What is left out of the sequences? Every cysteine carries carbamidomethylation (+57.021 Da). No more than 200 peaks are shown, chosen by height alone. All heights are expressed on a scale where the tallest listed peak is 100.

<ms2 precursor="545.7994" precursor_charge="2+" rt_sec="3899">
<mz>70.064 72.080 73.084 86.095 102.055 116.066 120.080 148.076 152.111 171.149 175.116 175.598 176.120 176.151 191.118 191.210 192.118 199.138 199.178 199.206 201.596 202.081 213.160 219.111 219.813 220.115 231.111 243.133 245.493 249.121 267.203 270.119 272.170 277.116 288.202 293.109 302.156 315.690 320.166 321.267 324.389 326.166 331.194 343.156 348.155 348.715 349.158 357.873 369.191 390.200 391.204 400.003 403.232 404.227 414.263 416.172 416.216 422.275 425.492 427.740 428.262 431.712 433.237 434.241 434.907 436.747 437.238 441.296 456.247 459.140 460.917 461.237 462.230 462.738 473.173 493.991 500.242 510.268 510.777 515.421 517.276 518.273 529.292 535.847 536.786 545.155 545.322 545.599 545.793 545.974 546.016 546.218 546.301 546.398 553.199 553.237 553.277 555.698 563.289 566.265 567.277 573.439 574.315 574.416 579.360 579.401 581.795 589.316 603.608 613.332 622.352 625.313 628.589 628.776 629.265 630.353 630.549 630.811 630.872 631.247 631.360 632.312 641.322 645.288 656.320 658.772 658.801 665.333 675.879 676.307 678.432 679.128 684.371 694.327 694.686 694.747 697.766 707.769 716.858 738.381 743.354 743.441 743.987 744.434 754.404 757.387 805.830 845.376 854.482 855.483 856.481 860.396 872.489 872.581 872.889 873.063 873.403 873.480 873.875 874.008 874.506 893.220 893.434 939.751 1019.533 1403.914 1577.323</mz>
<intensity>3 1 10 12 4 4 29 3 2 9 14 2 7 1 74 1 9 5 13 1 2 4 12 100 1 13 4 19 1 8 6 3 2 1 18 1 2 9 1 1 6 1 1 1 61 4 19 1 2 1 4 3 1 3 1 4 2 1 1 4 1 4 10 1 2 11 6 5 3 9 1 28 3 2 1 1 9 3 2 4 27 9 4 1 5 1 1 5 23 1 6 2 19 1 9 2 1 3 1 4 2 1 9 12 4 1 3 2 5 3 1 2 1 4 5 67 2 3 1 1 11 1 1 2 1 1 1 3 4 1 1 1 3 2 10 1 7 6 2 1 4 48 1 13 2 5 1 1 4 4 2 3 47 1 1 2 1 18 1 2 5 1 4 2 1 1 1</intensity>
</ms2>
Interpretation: AFEIINDLR
P(correct): 99%
Not ruled out: -
Modifications: none
Precursor mass error: +2.2 ppm
Share of listed intensity explained: 59%
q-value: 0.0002
What each peak is: 219.111 [b2] | 191.118 [a2] | 630.353 [y5] | 348.155 [b3] | 743.441 [y6] | 872.489 [y7] | 120.080 [imm. F] | 461.237 [b4] | 517.276 [y4] | 545.793 [precursor²⁺] | 349.158 [b3 M+1] | 243.133 [int. EI] | 288.202 [y2] | 175.116 [y1] | 220.115 [b2 M+1] | 86.095 [imm. L/I] | 436.747 [y7²⁺] | 574.315 [b5] | 500.242 [y4-NH3] | 249.121 [int. FE-CO] | 536.786 [precursor-H2O²⁺] | 854.482 [y7-H2O] | 427.740 [y7-H2O²⁺] | 855.483 [y7-H2O M+1] | 102.055 [imm. E] | 456.247 [int. IIND] | 613.332 [y5-NH3] | 510.268 [y8²⁺] | 856.481 [y7-H2O M+2] | 277.116 [int. FE] | 403.232 [y3] | 1019.533 [y8] | 390.200 [int. FEI]

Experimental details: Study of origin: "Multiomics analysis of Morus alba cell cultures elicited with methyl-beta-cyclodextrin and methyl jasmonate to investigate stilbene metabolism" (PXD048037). Organism(s): Morus alba. The sample: material: suspension culture cells; extract: total protein, phenol extraction, tryptic digest; time: 72 h. Protease used: trypsin. The mass spectrometer used was 6550 iFunnel Q-TOF LC/MS, with CID as the fragmentation method.